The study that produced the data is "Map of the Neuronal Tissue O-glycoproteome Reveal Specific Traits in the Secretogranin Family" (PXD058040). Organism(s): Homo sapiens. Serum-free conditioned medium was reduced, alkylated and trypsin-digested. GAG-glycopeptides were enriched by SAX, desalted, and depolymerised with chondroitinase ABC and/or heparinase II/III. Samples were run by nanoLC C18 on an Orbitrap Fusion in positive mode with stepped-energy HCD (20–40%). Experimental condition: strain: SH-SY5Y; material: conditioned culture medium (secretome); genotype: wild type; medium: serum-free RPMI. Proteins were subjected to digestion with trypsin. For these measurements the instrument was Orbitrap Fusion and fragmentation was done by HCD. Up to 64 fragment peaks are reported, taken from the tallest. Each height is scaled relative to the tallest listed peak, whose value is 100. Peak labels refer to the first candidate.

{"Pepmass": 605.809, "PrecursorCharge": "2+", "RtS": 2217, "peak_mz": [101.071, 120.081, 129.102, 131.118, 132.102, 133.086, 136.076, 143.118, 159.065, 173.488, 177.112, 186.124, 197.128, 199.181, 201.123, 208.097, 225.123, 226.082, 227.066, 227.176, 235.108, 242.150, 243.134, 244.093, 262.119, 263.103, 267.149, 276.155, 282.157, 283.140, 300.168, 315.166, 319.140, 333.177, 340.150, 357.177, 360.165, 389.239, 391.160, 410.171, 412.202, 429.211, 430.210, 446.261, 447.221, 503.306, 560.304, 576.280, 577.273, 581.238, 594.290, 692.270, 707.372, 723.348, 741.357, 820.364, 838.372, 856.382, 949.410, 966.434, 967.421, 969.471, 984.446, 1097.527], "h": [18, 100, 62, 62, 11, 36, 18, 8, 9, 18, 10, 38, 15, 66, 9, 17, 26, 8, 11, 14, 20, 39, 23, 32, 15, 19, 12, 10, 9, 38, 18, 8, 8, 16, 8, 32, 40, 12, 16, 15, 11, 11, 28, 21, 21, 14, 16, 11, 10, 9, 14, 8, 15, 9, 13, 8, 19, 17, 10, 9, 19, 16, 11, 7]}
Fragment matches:
y2 +KE 276.155
y3 +G 333.177
y4 +N 447.221
y5 +F 594.290
y6 +F 741.357
y7 +D 856.382
y8 +Q 984.446
y9 +L 1097.527
b2 +LL 227.176
y3-H2O 315.166
y4-H2O 429.211
y5-H2O 576.280
y6-H2O 723.348
y7-H2O 838.372
y8-H2O 966.434
y8-NH3 967.421
a2 199.181
internal-NGK 300.168
internal-FNG 319.140
internal-LQD 357.177
internal-QDF 391.160
internal-DFF 410.171
imm. Q 101.071
imm. F 120.081
Putative peptide: LLQDFFNGKE
How sure: 0.99
Modified residues: none; Share of listed intensity explained: 38%; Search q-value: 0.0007; Cleavage: one end was not made by the enzyme; Order taken from the database: K9-E10